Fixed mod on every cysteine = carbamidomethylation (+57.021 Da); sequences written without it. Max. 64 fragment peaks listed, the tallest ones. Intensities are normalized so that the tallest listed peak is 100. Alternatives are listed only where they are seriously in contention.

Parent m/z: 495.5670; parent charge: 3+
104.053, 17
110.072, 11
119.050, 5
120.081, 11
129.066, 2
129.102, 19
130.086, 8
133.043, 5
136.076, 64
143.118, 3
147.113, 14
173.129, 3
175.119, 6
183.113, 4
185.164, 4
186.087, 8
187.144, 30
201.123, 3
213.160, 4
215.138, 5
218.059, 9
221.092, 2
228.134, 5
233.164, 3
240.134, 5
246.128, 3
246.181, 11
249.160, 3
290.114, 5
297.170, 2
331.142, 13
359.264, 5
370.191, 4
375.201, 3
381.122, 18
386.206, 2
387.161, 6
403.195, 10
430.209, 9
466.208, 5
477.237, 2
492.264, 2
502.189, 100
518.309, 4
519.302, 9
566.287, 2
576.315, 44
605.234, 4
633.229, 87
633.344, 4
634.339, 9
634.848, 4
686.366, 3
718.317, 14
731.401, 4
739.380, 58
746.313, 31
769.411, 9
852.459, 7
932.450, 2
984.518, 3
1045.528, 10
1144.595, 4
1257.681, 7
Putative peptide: RDDDMLYGCIVK [99%]
PTMs: only the fixed ones; Chemical formula: C62H101N17O21S2; Monoisotopic mass: 1483.6799 Da; Precursor error: -0.5 ppm; Cleavages seen: 9 of 11; Protein: UspA domain-containing protein (NEMVEDRAFT_v1g242155, A7S1B4); Location: 28-39; Precursor neutral mass: 1483.679 Da
Assigned peaks: 502.189 [b4+]; 633.229 [b5+]; 136.076 [Y immonium]; 739.380 [y6+]; 576.315 [y5+]; 746.313 [b6+]; 129.102 [y1-H2O+]; 381.122 [internal YGC]; 104.053 [M immonium]; 147.113 [y1+]; 718.317 [a6+]; 331.142 [internal GCI]; 246.181 [y2+]; 218.059 [internal GC]; 519.302 [y4+]; 430.209 [internal GCIV]; 130.086 [y1-NH3+]; 852.459 [y7+]; 387.161 [b3+]; 359.264 [y3+]; 133.043 [C(cam) immonium]; 605.234 [a5+]; 370.191 [y6++]; 185.164 [internal IV-CO]; 213.160 [internal IV]; 221.092 [internal YG]

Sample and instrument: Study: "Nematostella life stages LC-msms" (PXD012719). Sample origin: Nematostella vectensis. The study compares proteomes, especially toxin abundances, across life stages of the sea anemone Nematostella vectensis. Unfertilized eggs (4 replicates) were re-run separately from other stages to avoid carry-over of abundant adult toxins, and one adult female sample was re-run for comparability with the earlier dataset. Protease for the digest: trypsin. The instrument in this experiment was Q Exactive. Multiply charged fragments may be listed at their singly charged m/z, since the data were charge-deconvoluted.